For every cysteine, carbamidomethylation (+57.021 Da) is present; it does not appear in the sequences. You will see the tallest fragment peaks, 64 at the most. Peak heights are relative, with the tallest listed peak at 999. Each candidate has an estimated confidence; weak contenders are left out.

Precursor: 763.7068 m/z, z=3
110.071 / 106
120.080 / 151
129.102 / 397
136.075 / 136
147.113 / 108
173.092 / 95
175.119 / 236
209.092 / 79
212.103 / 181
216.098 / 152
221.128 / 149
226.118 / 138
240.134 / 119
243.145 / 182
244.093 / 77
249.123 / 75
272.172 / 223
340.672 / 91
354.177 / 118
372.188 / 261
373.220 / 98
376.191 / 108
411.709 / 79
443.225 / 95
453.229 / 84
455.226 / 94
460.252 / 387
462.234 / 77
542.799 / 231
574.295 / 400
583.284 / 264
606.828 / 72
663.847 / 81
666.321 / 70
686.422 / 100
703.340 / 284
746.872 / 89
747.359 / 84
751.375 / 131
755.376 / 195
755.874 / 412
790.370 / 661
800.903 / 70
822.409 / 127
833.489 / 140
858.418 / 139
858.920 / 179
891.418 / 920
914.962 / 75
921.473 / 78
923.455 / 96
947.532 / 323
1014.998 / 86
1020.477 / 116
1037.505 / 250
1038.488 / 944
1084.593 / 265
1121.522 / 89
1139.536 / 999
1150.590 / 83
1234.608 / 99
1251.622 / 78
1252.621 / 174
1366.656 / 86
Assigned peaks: y1 +R = 175.119, y4 +PST = 460.252, y5 +N = 574.295, y6 +E = 703.340, y7 +S = 790.370, y8 +T = 891.418, y9 +F = 1038.488, y10 +T = 1139.536, y11 +I = 1252.621, y12 +N = 1366.656, b2 +NK = 243.145, b3 +E = 372.188, b5 +PN = 583.284, b6^2 +P = 340.672, b7 +A = 751.375, b7^2 = 376.191, b8 +A = 822.409, b8^2 = 411.709, b9 +T = 923.455, b9^2 = 462.234, b10 +N = 1037.505, b11 +I = 1150.590, b16^2 = 858.418, y4-NH3 = 443.225, y10-H2O = 1121.522, b2-NH3 = 226.118, b3-H2O = 354.177, b9-H2O^2 = 453.229, b10-NH3 = 1020.477, b12-NH3 = 1234.608, internal AT = 173.092, internal PN = 212.103, internal TN = 216.098, internal TF-CO = 221.128, internal PAA = 240.134, internal EN = 244.093, internal TF = 249.123, internal PAATN = 455.226, imm(F) = 120.080, b16^2 13C = 858.920
First choice: NKEPNPAATNITFTSENPSTR, probability 99%
Modifications: none | Formula: C96H153N29O36 | Calculated monoisotopic mass: 2288.1033 Da | Precursor mass error: -2.1 ppm | Matched intensity: 71% | Bond coverage: 16 of 20 | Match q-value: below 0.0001
Probably mixed in: NSNGAHNFTIVTPR, charge 2, m/z 764.38; its peaks: y2 = 272.172, y3 = 373.220, y6 = 686.422, y7 = 833.489, y8 = 947.532, y9 = 1084.593

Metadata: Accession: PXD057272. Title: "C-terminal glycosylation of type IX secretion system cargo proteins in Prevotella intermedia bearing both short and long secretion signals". The origin of the sample is Prevotella intermedia ATCC 25611 = DSM 20706. Sample conditions: strain: ATCC 25611; medium: brain-heart infusion and tryptic soy broth with hemin, vitamin K and cysteine; time: 24 h growth. Proteins were subjected to digestion with trypsin. What were the spectra measured on? Orbitrap Fusion Lumos.